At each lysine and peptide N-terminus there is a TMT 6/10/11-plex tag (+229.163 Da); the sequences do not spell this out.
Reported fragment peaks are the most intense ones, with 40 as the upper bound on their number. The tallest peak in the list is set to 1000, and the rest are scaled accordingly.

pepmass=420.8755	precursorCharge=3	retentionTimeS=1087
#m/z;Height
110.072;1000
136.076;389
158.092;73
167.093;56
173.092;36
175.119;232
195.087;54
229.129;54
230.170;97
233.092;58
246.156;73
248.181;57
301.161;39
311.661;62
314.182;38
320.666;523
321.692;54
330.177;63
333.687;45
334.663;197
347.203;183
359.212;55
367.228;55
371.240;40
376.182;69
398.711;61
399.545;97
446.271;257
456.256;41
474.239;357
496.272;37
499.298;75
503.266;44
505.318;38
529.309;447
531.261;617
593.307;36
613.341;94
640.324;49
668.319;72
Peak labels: 175.119 y1 +R; 246.156 y2 +A; 347.203 y3 +T; 446.271 y4 +V; 593.307 y5 +M(ox); 359.212 b1 +E; 474.239 b2 +D; 531.261 b3 +G; 668.319 b4 +H; 334.663 b4 2+; 158.092 y1-NH3; 229.129 y2-NH3; 330.177 y3-NH3; 529.309 y5-CH4SO; 503.266 a3; 640.324 a4; 399.545 precursor-CH4SO 3+; 167.093 int GH-CO; 173.092 int TA; 195.087 int GH; 110.072 imm(H); 230.170 whole tag
Hits:
#1 EDGHM(ox)VTAR: almost certain, 99%
Molecular formula: C48[13C]4H86N15[15N]O18S
Monoisotopic mass: 1259.6131 Da
Cleavages seen: 8 of 8
Protein: Mitochondrial amidoxime reducing component 2 (MTARC2, F7BNX8)
Taxon: Equus caballus

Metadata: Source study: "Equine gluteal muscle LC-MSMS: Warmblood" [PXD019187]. The biological material was derived from Equus caballus. Experimental condition: strain: Warmblood; material: gluteus medius muscle; mixed groups: myofibrillar myopathy and control horses in one TMT10 set; extract: RIPA buffer protein extract, tryptic peptides. Proteins were proteolysed with trypsin. The instrument in this experiment was Q Exactive HF.